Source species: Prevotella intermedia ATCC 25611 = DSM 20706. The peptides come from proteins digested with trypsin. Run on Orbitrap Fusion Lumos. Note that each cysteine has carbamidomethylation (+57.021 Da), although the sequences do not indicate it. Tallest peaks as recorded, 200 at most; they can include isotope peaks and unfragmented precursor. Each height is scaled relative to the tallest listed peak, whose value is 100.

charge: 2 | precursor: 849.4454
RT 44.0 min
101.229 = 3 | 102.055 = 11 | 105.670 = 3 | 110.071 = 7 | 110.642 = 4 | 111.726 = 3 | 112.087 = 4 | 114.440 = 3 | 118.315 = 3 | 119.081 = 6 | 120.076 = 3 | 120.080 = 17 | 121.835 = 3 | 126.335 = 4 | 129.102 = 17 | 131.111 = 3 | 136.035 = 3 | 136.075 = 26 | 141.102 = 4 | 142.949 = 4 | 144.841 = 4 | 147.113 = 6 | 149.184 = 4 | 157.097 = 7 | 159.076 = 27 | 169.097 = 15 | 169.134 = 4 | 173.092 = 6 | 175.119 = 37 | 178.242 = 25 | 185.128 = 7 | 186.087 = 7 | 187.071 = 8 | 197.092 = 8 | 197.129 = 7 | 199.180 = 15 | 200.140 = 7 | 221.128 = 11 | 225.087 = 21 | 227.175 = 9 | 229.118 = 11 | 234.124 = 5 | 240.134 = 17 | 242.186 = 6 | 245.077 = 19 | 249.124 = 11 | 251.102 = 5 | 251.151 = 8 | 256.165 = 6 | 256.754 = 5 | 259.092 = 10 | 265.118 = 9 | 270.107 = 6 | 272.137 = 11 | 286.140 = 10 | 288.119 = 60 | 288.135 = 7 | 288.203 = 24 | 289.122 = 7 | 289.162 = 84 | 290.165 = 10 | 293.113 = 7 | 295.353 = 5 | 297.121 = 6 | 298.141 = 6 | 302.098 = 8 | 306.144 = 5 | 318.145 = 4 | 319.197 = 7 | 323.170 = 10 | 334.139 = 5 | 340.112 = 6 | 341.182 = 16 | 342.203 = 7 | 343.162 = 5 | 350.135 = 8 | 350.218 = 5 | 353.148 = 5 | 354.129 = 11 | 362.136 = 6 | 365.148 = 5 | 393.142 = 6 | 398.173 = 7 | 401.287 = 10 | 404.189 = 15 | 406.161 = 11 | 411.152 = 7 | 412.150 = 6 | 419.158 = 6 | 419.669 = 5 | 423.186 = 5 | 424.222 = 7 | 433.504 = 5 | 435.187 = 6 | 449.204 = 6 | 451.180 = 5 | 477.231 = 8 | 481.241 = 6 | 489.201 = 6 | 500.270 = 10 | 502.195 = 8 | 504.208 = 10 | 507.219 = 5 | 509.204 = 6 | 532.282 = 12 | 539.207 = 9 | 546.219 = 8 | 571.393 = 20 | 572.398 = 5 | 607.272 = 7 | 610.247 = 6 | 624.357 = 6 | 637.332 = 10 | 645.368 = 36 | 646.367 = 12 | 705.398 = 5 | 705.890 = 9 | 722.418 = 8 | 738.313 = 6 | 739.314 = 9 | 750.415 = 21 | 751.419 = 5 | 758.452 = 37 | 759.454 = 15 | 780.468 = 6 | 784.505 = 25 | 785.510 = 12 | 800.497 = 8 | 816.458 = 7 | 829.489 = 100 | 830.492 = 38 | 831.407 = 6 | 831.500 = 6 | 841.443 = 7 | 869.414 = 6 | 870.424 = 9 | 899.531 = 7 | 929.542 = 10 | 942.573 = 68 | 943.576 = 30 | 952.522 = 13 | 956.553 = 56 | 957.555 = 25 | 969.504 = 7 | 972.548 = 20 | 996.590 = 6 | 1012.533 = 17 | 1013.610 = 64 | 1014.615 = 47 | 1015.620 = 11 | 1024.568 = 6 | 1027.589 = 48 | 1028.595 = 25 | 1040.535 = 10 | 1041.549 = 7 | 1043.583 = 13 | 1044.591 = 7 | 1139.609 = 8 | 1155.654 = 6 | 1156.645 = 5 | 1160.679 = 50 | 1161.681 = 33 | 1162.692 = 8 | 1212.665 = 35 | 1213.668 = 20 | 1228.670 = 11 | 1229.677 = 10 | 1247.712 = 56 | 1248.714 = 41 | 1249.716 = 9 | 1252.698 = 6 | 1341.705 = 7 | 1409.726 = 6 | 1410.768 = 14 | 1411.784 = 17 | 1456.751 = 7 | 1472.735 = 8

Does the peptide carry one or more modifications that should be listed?
Nope.

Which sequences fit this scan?
TGEYSFAIAILKDNR
Confidence: almost certain, 99%
Not ruled out: none

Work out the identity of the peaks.
175.119 is y1, 289.162 is y2, 404.189 is y3, 532.282 is y4, 645.368 is y5, 758.452 is y6, 829.489 is y7, 942.573 is y8, 1013.610 is y9, 1160.679 is y10, 1247.712 is y11, 624.357 is y11^2+, 1410.768 is y12, 705.890 is y12^2+, 159.076 is b2, 288.119 is b3, 451.180 is b4, 1409.726 is b13, 272.137 is y2-NH3, 996.590 is y9-NH3, 270.107 is b3-H2O, 738.313 is b7-H2O, 423.186 is a4, 185.128 is internal-AI, 187.071 is internal-GE, 199.180 is internal-IL-CO, 227.175 is internal-IL, 242.186 is internal-LK, 251.102 is internal-YS, 256.165 is internal-AIA, 265.118 is internal-EY-CO, 288.135 is internal-SFA-H2O, 293.113 is internal-EY, 306.144 is internal-SFA, 350.135 is internal-GEY, 398.173 is internal-YSF, 102.055 is imm E, 112.087 is imm R-NH3, 120.080 is imm F, 136.075 is imm Y, 289.122 is b3 isotope, 290.165 is y2 isotope, 646.367 is y5 isotope, 759.454 is y6 isotope, 830.492 is y7 isotope, 831.500 is y7 2nd isotope, 943.576 is y8 isotope, 1014.615 is y9 isotope, 1015.620 is y9 2nd isotope, 1161.681 is y10 isotope, 1162.692 is y10 2nd isotope, 1248.714 is y11 isotope, 1249.716 is y11 2nd isotope

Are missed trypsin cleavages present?
The count is 1, after K12.